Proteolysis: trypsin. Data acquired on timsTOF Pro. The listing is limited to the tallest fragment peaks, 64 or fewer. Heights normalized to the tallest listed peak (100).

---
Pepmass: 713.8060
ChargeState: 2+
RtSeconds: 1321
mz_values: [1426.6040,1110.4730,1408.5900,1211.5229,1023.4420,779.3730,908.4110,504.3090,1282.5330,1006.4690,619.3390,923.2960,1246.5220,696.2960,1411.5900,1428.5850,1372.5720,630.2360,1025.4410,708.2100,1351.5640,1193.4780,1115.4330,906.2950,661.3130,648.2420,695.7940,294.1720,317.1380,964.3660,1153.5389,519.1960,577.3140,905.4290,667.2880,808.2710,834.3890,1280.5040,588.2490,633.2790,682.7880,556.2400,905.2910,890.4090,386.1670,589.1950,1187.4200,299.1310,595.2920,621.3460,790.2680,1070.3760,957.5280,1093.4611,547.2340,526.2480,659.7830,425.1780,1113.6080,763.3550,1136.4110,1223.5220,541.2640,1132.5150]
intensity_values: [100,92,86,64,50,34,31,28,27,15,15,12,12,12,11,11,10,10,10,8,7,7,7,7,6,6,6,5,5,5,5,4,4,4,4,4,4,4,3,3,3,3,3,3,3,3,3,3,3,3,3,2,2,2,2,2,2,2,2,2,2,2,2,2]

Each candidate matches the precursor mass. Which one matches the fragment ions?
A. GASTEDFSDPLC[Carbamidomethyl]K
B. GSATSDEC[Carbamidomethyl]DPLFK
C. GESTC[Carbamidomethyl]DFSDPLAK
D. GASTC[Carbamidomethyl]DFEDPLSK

Option B.

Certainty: 99%
Peak assignments: 1426.6040 -> p, 1110.4730 -> y9, 1211.5229 -> y10, 1023.4420 -> y8, 779.3730 -> y6, 908.4110 -> y7, 504.3090 -> y4, 1282.5330 -> y11, 619.3390 -> y5, 923.2960 -> b9, 630.2360 -> b7-H2O, 1351.5640 -> y12-H2O, 1115.4330 -> b11-H2O, 648.2420 -> b7, 317.1380 -> b4, 519.1960 -> b6, 808.2710 -> b8, 1280.5040 -> b12, 633.2790 -> y11-NH3++, 905.2910 -> b9-H2O, 890.4090 -> y7-H2O, 386.1670 -> b5-H2O, 299.1310 -> b4-H2O, 790.2680 -> b8-H2O, 1093.4611 -> y9-NH3, 547.2340 -> y9-NH3++